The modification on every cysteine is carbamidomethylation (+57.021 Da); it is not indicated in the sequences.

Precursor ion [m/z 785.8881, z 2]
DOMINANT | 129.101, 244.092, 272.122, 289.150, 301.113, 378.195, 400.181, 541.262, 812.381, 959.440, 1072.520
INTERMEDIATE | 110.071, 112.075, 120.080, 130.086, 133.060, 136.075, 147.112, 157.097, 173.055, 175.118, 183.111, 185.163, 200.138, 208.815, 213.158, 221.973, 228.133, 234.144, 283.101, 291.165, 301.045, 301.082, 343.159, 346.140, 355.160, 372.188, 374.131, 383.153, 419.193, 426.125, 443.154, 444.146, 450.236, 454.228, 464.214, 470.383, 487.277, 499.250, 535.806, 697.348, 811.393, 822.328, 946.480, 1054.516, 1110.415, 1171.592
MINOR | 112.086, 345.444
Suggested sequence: VGDQVLFDK(fo)YSGSK (0.90)
Modified residues: formylation on K9; Elemental formula: C70H107N17O24; Precursor error: -3.7 ppm; Share of listed intensity explained: 69%; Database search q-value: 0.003; Residues whose order the peaks leave open: V1-G2
Peak assignments: y8 959.440 | y9 1072.520 | b4 400.181 | int. GDQ 301.113 | b3 272.122 | y4 378.195 | int. DQ 244.092 | y7 812.381 | y5 541.262 | a2 129.101 | y6 697.348 | Imm-Y 136.075 | y3 291.165 | Imm-F 120.080 | int. QV 228.133 | y10 1171.592 | b4-NH3 383.153 | int. FDK(fo) 419.193 | y1 147.112 | int. DQV 343.159 | y9-H2O 1054.516 | a4 372.188 | int. VL-CO 185.163 | b2 157.097 | int. QV-CO 200.138 | int. VL 213.158 | int. K(fo)YSG 464.214 | y2 234.144 | int. GD 173.055 | y1-NH3 130.086 | b5 499.250

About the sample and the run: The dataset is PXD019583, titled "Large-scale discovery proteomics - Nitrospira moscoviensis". Source species: Nitrospira moscoviensis. Recorded for this sample: run type: fraction series; strain: M-1; genome: NZ_CP011801.1; material: cells; medium: NOB mineral salts medium with nitrite; setting: membrane bioreactor, steady state; extract: soluble protein fraction, high pH reversed-phase fractionated; fraction: high pH fraction 4. Digestion of the proteins employed trypsin. Instrument | Q Exactive.